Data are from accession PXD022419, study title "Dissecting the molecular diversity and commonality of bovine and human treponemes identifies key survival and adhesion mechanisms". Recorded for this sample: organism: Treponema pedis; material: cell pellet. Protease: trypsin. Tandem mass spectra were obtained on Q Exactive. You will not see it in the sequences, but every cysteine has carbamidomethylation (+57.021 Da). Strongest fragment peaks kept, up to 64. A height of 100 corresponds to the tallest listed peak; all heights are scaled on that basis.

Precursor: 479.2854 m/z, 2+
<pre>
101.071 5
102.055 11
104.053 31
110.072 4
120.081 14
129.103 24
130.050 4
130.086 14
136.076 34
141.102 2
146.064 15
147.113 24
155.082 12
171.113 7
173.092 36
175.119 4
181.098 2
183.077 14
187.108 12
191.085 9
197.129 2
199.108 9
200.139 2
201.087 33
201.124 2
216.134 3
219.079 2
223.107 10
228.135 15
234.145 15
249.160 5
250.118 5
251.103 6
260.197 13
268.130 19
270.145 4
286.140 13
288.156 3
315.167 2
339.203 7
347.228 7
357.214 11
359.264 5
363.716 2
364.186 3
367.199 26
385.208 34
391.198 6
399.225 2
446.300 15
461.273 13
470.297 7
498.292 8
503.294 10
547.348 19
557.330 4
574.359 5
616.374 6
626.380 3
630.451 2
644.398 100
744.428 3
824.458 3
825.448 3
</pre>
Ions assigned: 147.113 = y1; 260.197 = y2; 359.264 = y3; 446.300 = y4; 547.348 = y5; 644.398 = y6; 201.087 = b2; 129.103 = y1-H2O; 130.086 = y1-NH3; 183.077 = b2-H2O; 102.055 = a1; 173.092 = a2; 268.130 = int(PTS-H2O); 270.145 = int(TSV-H2O); 286.140 = int(PTS); 288.156 = int(TSV); 385.208 = int(PTSV); 399.225 = int(LPTS); 498.292 = int(PTSVI)
ID: EALPTSVIK
Reliability: near certain
Molecular formula: C43H76N10O14; Theoretical neutral mass: 956.5542 Da; Error: +2.1 ppm; Explained intensity: 52%; Protein: Large ribosomal subunit protein uL14 (rplN, S6A566); Protein positions: 45-53; Neutral mass: 956.556 Da